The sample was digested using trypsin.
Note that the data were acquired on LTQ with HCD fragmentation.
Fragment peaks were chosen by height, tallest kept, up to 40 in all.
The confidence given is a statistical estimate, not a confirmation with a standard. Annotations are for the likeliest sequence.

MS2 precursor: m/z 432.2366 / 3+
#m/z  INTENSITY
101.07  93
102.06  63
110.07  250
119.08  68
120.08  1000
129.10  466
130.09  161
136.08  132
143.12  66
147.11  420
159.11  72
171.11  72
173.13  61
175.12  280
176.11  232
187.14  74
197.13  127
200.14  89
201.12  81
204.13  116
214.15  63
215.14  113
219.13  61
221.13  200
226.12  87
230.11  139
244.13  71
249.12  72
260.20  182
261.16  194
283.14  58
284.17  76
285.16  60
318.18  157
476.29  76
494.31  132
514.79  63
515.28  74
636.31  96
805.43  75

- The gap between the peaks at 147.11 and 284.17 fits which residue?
  The interval measures 137.06 and matches histidine (H), residue mass 137.06.

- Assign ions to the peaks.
  * 101.07 = immonium Q
* 110.07 = immonium H
* 120.08 = immonium F
* 129.10 = y1-18
* 130.09 = y1-17
* 147.11 = y1
* 173.13 = int. LS-28
* 201.12 = int. LS
* 221.13 = a2
* 230.11 = int. TQ
* 249.12 = b2
* 284.17 = y2
* 494.31 = y4
* 514.79 = y9-18^2+
* 515.28 = y9-17^2+
* 805.43 = y7

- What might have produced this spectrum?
  FTQLSSHPLHK (confident)

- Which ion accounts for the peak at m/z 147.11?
  The identity of the m/z 147.11 peak is y1: the last residue (K), charge 1+.

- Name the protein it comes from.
  Pre-mRNA-processing factor 19 homolog 1 (PRP19A, Q94BR4), residues 209 to 219 (not unique: other genes encoding it, 6).